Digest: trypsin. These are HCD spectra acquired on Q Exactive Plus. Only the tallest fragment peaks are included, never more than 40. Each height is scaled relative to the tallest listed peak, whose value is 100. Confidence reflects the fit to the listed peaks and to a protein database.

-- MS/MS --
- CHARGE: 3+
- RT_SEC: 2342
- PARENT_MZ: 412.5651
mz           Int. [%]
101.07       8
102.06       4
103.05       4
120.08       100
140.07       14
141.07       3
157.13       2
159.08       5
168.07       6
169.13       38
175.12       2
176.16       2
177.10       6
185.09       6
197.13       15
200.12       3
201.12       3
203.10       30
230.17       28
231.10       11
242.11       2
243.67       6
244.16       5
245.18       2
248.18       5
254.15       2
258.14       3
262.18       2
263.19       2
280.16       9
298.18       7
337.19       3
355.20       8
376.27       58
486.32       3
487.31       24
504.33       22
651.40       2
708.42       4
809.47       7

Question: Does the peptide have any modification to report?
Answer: Yes - a TMT 6/10/11-plex tag on K9.

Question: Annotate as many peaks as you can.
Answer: immonium F at 120.08, y1 at 376.27, int PV-CO at 169.13, a2 at 203.10, tag ion at 230.17, y2-NH3 at 487.31, y2 at 504.33, int PV at 197.13, b2 at 231.10, int PVT-H2O at 280.16, int PVTG at 355.20, immonium Q at 101.07, y5 at 809.47, int PVT at 298.18, y2-NH3++ at 244.16, int TG at 159.08, y4 at 708.42, immonium E at 102.06, int VTG at 258.14, int VT at 201.12, y2-H2O at 486.32, int TG-H2O at 141.07, y3 at 651.40

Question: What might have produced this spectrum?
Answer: TEPVTGFQK[TMT6plex] (0.99)

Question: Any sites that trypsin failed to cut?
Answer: Missed cleavages: none.

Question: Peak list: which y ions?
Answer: y1, y2, y3, y4 and y5.

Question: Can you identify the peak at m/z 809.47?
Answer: Identity of m/z 809.47: y5 - the last 5 residues (TGFQK), charge 1+.

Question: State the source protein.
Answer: Lipoamide acyltransferase component of branched-chain alpha-keto acid dehydrogenase complex, mitochondrial (Dbt, P53395), residues 253 to 261.